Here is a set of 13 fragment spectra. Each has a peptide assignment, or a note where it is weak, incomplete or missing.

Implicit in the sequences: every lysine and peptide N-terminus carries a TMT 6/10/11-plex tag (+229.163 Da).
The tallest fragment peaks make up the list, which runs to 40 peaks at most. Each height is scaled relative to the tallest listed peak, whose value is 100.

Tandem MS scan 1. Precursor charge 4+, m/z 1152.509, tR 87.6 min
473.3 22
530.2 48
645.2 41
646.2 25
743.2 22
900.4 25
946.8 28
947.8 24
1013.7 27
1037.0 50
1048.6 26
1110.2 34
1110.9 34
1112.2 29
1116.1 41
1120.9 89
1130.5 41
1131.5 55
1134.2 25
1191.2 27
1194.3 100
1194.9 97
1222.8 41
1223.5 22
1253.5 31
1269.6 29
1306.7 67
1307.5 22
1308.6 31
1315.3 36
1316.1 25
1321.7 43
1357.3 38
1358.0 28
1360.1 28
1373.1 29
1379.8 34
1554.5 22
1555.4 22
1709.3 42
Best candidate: NTNTPNNWDTAFGHPQAYQGPATGDDDDWDEDWDGPK with an M+1 precursor
Posterior probability: 85%
Not ruled out: none of these, 15%
Taxon: Homo sapiens
Measured neutral mass: 4606.007 Da (M+1 peak)
Peak labels: y2 (473.3) | y3 (530.2) | y4 (645.2) | b14++ (900.4) | b17++ (1048.6) | y18++ (1110.2) | b18-H2O++ (1120.9) | b18++ (1130.5) | b19++ (1194.3) | b20++ (1222.8) | b9-NH3 (1269.6) | b22++ (1306.7) | b23++ (1357.3)

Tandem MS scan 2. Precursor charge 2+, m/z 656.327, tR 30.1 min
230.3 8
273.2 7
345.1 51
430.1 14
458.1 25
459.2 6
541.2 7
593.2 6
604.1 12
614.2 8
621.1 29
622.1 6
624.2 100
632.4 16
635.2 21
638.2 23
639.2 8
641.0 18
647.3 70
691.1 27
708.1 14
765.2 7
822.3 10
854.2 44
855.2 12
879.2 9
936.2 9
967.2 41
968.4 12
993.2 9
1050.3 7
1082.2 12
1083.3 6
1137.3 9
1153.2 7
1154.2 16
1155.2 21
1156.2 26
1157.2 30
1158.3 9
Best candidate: DIYSGGGGGGSR
Posterior probability: 99%
Not ruled out: none
Taxon: Homo sapiens
Measured neutral mass: 1310.639 Da
Peak labels: b1 (345.1) | a2 (430.1) | b2 (458.1) | b2 13C (459.2) | a3 (593.2) | y8 (604.1) | b3 (621.1) | b3 13C (622.1) | precursor-H2O++ (647.3) | y9 (691.1) | b4 (708.1) | b5 (765.2) | b6 (822.3) | y10 (854.2) | y10 13C (855.2) | b7 (879.2) | b8 (936.2) | y11 (967.2) | y11 13C (968.4) | b9 (993.2) | b10 (1050.3) | b11 (1137.3)

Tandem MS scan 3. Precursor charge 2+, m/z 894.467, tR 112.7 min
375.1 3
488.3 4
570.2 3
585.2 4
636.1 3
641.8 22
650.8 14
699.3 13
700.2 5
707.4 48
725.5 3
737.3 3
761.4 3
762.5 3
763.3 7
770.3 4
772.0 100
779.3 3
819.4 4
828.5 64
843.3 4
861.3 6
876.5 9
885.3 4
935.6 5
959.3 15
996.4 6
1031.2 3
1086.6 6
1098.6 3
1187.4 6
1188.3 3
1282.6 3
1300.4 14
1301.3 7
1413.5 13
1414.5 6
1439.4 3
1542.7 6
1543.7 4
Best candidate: ATYATSDFTLLELN
Posterior probability: 90%
Not ruled out: none
Taxon: Achromobacter lyticus
Measured neutral mass: 1786.919 Da
Peak labels: y3 (375.1) | y4 (488.3) | b4 (636.1) | b5 (737.3) | precursor-H2O++ (885.3) | b8 (1086.6) | b9 (1187.4) | b9 13C (1188.3) | b10-H2O (1282.6) | b10 (1300.4) | b10 13C (1301.3) | b11 (1413.5) | b11 13C (1414.5) | b12 (1542.7) | b12 13C (1543.7)

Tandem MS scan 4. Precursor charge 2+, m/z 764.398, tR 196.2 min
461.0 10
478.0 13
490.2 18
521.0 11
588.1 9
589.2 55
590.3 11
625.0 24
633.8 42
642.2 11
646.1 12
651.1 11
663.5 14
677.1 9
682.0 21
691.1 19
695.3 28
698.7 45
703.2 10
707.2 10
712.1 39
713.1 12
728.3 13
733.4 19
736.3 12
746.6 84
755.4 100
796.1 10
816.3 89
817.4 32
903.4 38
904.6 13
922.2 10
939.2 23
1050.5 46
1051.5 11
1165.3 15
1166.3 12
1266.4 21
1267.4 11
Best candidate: LFVGGLSFDTNE
Posterior probability: 99%
Not ruled out: none
Taxon: Homo sapiens
Measured neutral mass: 1526.781 Da
Peak labels: y4-NH3 (461.0) | y4 (478.0) | b2 (490.2) | b3 (589.2) | b3 13C (590.3) | y5 (625.0) | b4 (646.1) | b5 (703.2) | y6 (712.1) | y6 13C (713.1) | precursor-H2O++ (755.4) | b6 (816.3) | b6 13C (817.4) | b7 (903.4) | y9-NH3 (922.2) | y9 (939.2) | b8 (1050.5) | b8 13C (1051.5) | b9 (1165.3) | b9 13C (1166.3) | b10 (1266.4) | b10 13C (1267.4)

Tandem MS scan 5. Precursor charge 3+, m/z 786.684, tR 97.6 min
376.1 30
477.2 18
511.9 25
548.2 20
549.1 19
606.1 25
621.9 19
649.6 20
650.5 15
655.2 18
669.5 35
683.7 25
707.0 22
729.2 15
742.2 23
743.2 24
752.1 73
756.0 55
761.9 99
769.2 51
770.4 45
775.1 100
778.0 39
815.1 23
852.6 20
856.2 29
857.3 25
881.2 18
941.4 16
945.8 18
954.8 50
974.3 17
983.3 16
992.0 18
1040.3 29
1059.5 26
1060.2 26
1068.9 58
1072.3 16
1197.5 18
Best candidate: GGGFGGGSSFGGGSGFSGGGFGGGGFG
Posterior probability: 60%
Not ruled out: none of these, 40%
Measured neutral mass: 2357.030 Da
Peak labels: y5-H2O (376.1) | b4 (548.2) | b13++ (606.1) | b14++ (649.6) | y8 (655.2) | b15-H2O++ (669.5) | b16++ (752.1) | y10 (769.2) | b19++ (852.6) | y11 (856.2) | b20++ (881.2) | b21++ (954.8) | b22++ (983.3) | b10 or b24++ (1040.3) | b25-H2O++ (1059.5) | y13 (1060.2) | b25++ (1068.9)

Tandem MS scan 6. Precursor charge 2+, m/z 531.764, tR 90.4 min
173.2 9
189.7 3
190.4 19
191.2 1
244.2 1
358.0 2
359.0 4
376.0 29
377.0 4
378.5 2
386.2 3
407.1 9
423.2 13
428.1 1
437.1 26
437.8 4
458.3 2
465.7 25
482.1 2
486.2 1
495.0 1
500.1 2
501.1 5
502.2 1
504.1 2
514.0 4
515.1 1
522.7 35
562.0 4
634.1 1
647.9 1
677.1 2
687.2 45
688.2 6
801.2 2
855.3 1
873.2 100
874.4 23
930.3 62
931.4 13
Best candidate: GVDWWGN
Posterior probability: 99%
Not ruled out: none
Measured neutral mass: 1061.513 Da
Peak labels: y3-NH3 (359.0) | y3 (376.0) | y3 13C (377.0) | b2 (386.2) | b3 (501.1) | b3 13C (502.2) | precursor-H2O++ (522.7) | y4 (562.0) | b4 (687.2) | b4 13C (688.2) | b5-H2O (855.3) | b5 (873.2) | b5 13C (874.4) | b6 (930.3) | b6 13C (931.4)

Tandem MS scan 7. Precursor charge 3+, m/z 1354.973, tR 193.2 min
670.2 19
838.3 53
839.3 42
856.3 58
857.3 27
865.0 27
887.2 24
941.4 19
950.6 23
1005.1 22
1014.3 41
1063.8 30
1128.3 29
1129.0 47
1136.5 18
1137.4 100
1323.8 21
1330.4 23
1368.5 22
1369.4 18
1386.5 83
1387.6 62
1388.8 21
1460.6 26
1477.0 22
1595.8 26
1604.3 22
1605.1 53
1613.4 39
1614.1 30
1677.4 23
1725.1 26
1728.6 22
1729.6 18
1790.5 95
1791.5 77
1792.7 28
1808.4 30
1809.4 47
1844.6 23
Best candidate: none found
Measured neutral mass: 4061.897 Da

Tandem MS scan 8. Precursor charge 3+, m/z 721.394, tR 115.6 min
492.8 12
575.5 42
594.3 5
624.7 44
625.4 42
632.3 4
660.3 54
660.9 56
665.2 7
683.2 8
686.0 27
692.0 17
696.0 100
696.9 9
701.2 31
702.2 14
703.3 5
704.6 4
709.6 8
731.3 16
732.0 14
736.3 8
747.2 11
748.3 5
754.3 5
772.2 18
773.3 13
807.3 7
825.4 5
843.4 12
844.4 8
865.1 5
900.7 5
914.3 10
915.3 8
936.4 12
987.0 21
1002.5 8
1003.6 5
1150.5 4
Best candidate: AFLADPSAFVAAAPVAAATTA
Posterior probability: 90%
Not ruled out: none
Taxon: Homo sapiens
Measured neutral mass: 2161.160 Da
Peak labels: b10++ (624.7) | b4 (632.3) | b11++ (660.3) | y8-H2O (683.2) | b12++ (696.0) | y8 (701.2) | y8 13C (702.2) | b13++ (731.3) | b5 (747.2) | b5 13C (748.3) | y9-H2O (754.3) | y9 (772.2) | y10-H2O (825.4) | y10 (843.4) | b16++ (865.1) | b17++ (900.7) | y11 (914.3) | b18++ (936.4) | b19++ (987.0) | b8 (1002.5) | b8 13C (1003.6)

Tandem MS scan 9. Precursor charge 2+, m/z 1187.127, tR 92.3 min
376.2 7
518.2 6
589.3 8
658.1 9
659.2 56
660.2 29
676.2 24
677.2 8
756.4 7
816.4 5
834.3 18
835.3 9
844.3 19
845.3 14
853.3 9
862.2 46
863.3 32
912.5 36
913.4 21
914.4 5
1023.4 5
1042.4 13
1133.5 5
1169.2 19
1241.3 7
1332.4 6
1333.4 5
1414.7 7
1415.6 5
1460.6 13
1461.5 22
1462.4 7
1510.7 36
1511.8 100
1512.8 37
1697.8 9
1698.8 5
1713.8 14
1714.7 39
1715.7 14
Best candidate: SSNASWPPEFQPGVPWK with an M+1 precursor
Posterior probability: 95%
Not ruled out: none
Taxon: Homo sapiens
Measured neutral mass: 2372.239 Da (M+1 peak)
Peak labels: b3 (518.2) | b4 (589.3) | b5-H2O (658.1) | b5-NH3 or y3 (659.2) | b5 (676.2) | b5 13C (677.2) | y11++ (756.4) | a6 (834.3) | b6-H2O (844.3) | b6 (862.2) | b6 13C (863.3) | y6 (912.5) | y6 13C (913.4) | y7-NH3 (1023.4) | b10 (1332.4) | b10 13C (1333.4) | b11 (1460.6) | y11 (1510.7) | b14 (1713.8)

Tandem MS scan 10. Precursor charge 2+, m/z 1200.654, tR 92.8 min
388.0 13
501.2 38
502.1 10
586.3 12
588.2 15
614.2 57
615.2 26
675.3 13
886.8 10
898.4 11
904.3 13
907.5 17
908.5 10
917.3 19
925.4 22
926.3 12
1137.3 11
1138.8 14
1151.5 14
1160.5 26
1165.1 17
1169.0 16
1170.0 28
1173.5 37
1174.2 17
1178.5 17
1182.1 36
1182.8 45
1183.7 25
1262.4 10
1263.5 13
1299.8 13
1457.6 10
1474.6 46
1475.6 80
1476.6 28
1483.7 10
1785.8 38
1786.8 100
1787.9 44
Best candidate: SALLPTIPDTEDEISPDK with an M+1 precursor
Posterior probability: 90%
Not ruled out: none
Taxon: Homo sapiens
Measured neutral mass: 2399.293 Da (M+1 peak)
Peak labels: b2 (388.0) | b3 (501.2) | b3 13C (502.1) | a4 (586.3) | y3 (588.2) | b4 (614.2) | b4 13C (615.2) | y4 (675.3) | b7-H2O (907.5) | b7-H2O 13C (908.5) | y6 (917.3) | b7 (925.4) | b7 13C (926.3) | y9 (1262.4) | y11-NH3 (1457.6) | y11 (1474.6) | y14 (1785.8)

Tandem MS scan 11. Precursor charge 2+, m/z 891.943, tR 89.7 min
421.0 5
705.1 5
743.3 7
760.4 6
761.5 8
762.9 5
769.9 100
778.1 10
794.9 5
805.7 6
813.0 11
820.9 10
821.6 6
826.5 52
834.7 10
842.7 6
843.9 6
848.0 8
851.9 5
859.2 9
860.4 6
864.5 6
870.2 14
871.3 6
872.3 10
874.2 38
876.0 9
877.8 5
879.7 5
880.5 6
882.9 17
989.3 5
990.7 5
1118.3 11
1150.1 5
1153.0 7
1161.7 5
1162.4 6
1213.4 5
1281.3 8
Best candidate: M(ox)QQQLDEYQELL
Posterior probability: 99%
Not ruled out: none
Taxon: Homo sapiens
Measured neutral mass: 1781.871 Da
Peak labels: b4-H2O (743.3) | b5 (874.2) | precursor-H2O++ (882.9) | b6 (989.3) | b7 (1118.3) | b8 (1281.3)

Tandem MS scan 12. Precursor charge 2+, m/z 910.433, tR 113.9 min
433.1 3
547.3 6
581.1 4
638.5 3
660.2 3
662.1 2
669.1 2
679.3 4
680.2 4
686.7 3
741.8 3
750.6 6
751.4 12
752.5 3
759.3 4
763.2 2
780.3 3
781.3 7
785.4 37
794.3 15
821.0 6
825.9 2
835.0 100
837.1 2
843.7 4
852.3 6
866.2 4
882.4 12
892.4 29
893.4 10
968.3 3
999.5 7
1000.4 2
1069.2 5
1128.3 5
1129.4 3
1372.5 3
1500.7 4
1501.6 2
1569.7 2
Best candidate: GFGFITFEDEQSVD
Posterior probability: 90%
Not ruled out: none
Taxon: Homo sapiens
Measured neutral mass: 1818.851 Da
Peak labels: b4 (638.5) | b5 (751.4) | b5 13C (752.5) | y7 (821.0) | b6 (852.3) | y8 (968.3) | b7 (999.5) | b7 13C (1000.4) | y9 (1069.2) | b8 (1128.3) | b8 13C (1129.4) | b10 (1372.5) | b11 (1500.7) | b11 13C (1501.6) | b12-H2O (1569.7)

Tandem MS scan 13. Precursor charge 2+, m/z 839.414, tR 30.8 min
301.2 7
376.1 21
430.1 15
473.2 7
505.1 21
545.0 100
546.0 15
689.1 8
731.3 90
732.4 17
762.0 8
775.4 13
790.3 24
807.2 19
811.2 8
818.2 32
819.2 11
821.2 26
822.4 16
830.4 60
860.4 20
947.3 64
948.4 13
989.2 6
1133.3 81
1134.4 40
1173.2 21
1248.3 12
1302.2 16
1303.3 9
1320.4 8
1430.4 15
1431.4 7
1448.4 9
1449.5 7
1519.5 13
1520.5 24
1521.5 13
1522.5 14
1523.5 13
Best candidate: AEN(deam)GSEEPEEK
Posterior probability: 99%
Not ruled out: none
Taxon: Homo sapiens
Measured neutral mass: 1676.813 Da
Peak labels: b1 (301.2) | y1 (376.1) | b2 (430.1) | y2 (505.1) | b3 (545.0) | b3 13C (546.0) | b5 (689.1) | y4 (731.3) | y4 13C (732.4) | b6 (818.2) | b6 13C (819.2) | precursor-H2O++ (830.4) | y5 (860.4) | b7 (947.3) | b7 13C (948.4) | y6 (989.2) | y8 (1133.3) | y8 13C (1134.4) | b9 (1173.2) | y9 (1248.3) | b10 (1302.2) | b10 13C (1303.3)

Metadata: The sample comes from Homo sapiens. Sample conditions: strain: WM3918; material: melanoma cells; genotype: CRKL overexpression; extract: anti-V5 immunoprecipitation; multiplexed groups: V5-tagged CRKL bait (6 replicates) and untagged CRKL control (5 replicates). Protease: trypsin. Instrument: Orbitrap Fusion Lumos, CID. Fragment tolerance: 0.5 m/z.